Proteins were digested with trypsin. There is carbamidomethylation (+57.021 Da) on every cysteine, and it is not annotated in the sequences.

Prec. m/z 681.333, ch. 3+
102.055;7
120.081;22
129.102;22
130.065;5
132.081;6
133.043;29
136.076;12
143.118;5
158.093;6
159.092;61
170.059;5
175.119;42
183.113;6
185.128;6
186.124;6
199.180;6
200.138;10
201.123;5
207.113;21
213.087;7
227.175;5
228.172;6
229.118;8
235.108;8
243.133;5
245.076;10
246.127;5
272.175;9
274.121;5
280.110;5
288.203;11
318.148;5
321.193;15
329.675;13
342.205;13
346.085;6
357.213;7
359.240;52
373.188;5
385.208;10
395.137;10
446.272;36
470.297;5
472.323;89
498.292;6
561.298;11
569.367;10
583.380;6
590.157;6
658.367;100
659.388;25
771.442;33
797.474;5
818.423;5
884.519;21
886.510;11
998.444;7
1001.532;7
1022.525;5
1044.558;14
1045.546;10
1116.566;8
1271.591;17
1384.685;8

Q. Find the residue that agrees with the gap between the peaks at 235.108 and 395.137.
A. Subtraction gives 160.029, which matches the residue mass of cysteine (C) with carbamidomethylation (160.031).

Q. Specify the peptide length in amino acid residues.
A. The peptide has 18 residues.

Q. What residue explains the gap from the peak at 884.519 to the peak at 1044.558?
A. The gap is 160.039, which matches cysteine (C) with carbamidomethylation, residue mass 160.031.

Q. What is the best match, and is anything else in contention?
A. SFCFATANVCLLPDSLAR
How sure: 98%
Runners-up: -

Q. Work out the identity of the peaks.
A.
ion	m/z
y3	359.240
y1	175.119
y4	446.272
y7	771.442
imm C(cam)	133.043
imm F	120.081
a2	207.113
y8	884.519
y9	1044.558
y6^2+	329.675
y5	561.298
b3	395.137
b2	235.108
b9	998.444
y1-NH3	158.093
int(VCL)	373.188
Probable second peptide in the scan: VKEVLLDEDDDLWIALR (3+), giving b2 228.172, y2 288.203, b3 357.213, y4 472.323, b5 569.367, b7 797.474, y7 886.510, y9 1116.566, b11 1271.591, b12 1384.685